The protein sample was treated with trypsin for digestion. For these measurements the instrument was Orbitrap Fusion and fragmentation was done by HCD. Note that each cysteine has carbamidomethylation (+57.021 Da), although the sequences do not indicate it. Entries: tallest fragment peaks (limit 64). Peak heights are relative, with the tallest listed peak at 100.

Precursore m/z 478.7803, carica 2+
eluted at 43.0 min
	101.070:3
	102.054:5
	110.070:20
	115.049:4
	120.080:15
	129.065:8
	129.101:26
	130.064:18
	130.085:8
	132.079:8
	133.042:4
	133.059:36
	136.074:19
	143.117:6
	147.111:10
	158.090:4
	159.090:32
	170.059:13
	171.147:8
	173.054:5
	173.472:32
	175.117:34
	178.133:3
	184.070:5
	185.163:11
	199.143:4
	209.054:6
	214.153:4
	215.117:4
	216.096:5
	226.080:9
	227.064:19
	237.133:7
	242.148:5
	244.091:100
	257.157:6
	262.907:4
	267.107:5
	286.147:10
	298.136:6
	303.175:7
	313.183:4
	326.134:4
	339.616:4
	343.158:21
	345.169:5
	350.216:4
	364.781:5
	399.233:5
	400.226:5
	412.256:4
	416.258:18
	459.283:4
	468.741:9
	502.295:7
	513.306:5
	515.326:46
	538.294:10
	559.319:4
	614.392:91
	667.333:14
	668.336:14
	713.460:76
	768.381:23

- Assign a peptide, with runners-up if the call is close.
  DQVVVIQR
Estimated confidence: 99%

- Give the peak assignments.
  175.117 y1, 303.175 y2, 416.258 y3, 515.326 y4, 614.392 y5, 713.460 y6, 244.091 b2, 343.158 b3, 158.090 y1-NH3, 286.147 y2-NH3, 399.233 y3-NH3, 226.080 b2-H2O, 227.064 b2-NH3, 326.134 b3-NH3, 216.096 a2, 171.147 int VV-CO, 199.143 int VV, 214.153 int IQ-CO, 242.148 int IQ, 101.070 immonium Q